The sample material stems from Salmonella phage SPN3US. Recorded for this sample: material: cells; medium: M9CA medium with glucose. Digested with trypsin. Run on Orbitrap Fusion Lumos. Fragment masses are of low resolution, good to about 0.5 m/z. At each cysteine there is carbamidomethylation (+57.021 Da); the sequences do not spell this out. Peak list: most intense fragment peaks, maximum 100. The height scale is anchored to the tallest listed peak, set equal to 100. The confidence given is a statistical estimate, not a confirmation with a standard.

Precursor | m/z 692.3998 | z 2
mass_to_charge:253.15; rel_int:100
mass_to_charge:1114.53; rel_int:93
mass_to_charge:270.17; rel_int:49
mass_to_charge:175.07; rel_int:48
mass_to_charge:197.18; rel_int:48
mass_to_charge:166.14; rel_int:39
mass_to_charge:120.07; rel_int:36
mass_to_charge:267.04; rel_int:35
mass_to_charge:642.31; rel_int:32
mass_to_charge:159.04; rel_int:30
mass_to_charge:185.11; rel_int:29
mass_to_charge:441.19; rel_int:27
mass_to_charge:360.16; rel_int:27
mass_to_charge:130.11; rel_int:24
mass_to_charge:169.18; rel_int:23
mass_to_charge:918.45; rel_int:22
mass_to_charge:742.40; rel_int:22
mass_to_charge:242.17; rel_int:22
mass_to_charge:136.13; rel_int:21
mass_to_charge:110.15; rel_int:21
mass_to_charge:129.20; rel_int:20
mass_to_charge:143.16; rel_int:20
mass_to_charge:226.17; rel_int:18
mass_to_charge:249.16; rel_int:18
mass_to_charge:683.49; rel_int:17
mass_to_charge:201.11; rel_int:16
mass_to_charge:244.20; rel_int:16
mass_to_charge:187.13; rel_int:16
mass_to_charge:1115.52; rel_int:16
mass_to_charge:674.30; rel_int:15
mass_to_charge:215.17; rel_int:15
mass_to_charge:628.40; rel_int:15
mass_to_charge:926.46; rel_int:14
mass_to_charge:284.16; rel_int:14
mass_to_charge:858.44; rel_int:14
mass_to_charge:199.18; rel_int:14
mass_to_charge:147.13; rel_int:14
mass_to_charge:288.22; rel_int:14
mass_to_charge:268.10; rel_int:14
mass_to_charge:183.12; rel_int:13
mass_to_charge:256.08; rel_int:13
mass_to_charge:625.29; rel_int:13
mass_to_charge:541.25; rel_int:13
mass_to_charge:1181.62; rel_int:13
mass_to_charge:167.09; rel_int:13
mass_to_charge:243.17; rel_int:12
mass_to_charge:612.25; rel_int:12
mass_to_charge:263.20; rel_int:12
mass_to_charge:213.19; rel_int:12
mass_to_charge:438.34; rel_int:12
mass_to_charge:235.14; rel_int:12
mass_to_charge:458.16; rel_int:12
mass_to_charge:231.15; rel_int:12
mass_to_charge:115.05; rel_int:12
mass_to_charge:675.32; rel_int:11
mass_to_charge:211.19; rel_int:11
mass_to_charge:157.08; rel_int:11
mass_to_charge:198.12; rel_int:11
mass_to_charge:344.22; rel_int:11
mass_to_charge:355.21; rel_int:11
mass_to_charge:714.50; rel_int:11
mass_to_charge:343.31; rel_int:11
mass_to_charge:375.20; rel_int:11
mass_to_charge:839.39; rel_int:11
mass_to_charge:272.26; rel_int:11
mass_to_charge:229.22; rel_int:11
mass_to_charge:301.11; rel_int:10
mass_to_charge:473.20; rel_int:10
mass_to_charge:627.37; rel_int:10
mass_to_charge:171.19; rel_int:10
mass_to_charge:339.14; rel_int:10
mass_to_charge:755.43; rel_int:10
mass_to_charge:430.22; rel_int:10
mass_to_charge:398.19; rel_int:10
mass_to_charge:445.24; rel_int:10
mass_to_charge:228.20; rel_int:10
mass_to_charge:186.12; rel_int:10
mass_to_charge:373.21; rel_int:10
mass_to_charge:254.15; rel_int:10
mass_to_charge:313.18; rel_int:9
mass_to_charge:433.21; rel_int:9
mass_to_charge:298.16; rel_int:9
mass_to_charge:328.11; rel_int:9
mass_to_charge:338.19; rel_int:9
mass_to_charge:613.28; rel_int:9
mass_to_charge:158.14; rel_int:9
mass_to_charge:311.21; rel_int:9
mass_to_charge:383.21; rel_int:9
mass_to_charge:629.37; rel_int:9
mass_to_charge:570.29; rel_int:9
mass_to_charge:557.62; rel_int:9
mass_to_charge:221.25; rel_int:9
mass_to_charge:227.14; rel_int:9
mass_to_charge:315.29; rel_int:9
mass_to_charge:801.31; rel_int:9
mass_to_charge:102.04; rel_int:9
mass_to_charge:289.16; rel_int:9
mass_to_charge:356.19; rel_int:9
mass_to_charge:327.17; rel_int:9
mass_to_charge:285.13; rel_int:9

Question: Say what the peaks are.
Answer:
136.13: Imm-Y
157.08: y1-18
159.04: Imm-W
175.07: y1
242.17: a2
253.15: b2-17
270.17: b2
339.14: a3
441.19: y3-17
458.16: y3
625.29: y5-17
642.31: y5
683.49: parent-18^2+
742.40: b6
755.43: y6
839.39: b7
918.45: y7
926.46: b8
1114.53: y9
1115.52: y9 13C

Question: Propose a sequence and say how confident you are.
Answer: LRPVYIPSPWR (very high, 99%)

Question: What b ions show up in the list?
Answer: b2, b6, b7 and b8.